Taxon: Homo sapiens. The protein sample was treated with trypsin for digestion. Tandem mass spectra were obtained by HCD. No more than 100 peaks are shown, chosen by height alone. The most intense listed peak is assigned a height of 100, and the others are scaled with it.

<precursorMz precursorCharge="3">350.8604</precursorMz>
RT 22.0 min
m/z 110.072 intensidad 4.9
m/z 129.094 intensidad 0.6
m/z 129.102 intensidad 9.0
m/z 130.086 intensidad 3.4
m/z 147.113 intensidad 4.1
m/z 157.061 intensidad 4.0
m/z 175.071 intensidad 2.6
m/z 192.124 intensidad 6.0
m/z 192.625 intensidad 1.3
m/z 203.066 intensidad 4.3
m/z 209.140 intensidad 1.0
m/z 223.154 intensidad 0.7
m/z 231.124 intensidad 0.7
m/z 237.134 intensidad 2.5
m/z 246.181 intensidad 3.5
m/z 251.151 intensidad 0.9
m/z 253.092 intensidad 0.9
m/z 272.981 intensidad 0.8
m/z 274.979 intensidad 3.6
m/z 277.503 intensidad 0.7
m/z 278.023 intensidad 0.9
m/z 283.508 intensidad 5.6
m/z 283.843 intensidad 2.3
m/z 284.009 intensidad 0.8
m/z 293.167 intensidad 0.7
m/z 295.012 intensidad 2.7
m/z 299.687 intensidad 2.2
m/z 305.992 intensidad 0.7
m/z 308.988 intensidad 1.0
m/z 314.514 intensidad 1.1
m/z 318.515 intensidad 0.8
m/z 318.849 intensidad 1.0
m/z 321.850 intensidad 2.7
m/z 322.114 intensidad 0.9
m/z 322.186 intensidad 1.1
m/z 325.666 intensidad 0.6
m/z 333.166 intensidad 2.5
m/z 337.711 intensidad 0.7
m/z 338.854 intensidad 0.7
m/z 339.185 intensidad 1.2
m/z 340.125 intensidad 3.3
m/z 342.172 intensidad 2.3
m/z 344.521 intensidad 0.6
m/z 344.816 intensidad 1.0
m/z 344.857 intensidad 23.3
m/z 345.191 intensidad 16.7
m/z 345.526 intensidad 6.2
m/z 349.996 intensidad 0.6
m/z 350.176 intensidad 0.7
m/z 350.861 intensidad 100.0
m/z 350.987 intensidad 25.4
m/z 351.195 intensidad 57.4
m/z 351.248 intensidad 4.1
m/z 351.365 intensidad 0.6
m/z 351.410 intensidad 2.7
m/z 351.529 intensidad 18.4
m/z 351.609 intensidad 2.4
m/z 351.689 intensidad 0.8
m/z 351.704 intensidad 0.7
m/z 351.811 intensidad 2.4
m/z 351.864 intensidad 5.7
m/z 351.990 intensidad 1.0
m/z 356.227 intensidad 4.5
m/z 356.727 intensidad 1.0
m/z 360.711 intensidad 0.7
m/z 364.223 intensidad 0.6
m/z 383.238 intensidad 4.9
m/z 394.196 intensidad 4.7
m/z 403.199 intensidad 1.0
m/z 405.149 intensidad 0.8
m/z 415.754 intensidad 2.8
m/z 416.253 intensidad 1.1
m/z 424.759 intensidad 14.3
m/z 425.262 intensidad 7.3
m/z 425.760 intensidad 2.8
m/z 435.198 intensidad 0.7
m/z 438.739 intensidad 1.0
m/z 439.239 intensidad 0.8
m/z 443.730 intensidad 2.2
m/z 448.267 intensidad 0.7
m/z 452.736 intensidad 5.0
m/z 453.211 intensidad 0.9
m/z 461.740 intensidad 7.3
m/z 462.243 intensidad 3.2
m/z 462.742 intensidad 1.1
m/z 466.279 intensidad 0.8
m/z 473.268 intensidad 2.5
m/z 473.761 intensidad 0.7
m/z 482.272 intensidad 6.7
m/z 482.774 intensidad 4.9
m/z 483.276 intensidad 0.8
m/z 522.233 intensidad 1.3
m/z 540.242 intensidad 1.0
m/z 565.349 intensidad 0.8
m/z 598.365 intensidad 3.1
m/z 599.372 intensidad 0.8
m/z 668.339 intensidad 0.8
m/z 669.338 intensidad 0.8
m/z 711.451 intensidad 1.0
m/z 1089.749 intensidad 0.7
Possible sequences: {"SDHLSKHVK": "almost certain"}
Modified residues: none | Elemental formula: C45H75N15O14 | Explained intensity: 75% | Backbone bonds with an ion: 8 of 8 | Order not shown by the fragments: none
Assignments:
350.861: p^3+
351.195: p^3+ 13C
344.857: p-18^3+
345.191: p-18^3+ 13C
424.759: y7^2+
129.102: y1-18
425.262: y7^2+ 13C
482.272: y8^2+
345.526: p-18^3+ 13C2
192.124: y3^2+
283.508: y7^3+
452.736: b8^2+
110.072: imm. H
482.774: y8^2+ 13C
383.238: y3
394.196: b7-18^2+
356.227: y6^2+
203.066: b2
147.113: y1
246.181: y2
130.086: y1-17
340.125: b3
598.365: y5
415.754: y7-18^2+
425.760: y7^2+ 13C2
321.850: y8^3+
175.071: a2
237.134: internal-HV
473.268: y8-18^2+
283.843: y7^3+ 13C
443.730: b8-18^2+
299.687: y5^2+
192.625: y3^2+ 13C
522.233: b5-18
322.186: y8^3+ 13C
416.253: y7-18^2+ 13C
403.199: b7^2+
711.451: y6
209.140: internal-HV-28
540.242: b5
356.727: y6^2+ 13C
253.092: internal-DH
251.151: internal-HL
322.114: b3-18
453.211: b4
599.372: y5 13C
466.279: internal-HLSK
668.339: b6
483.276: y8^2+ 13C2
435.198: b4-18
223.154: internal-HL-28
473.761: y8-17^2+
325.666: b6-18^2+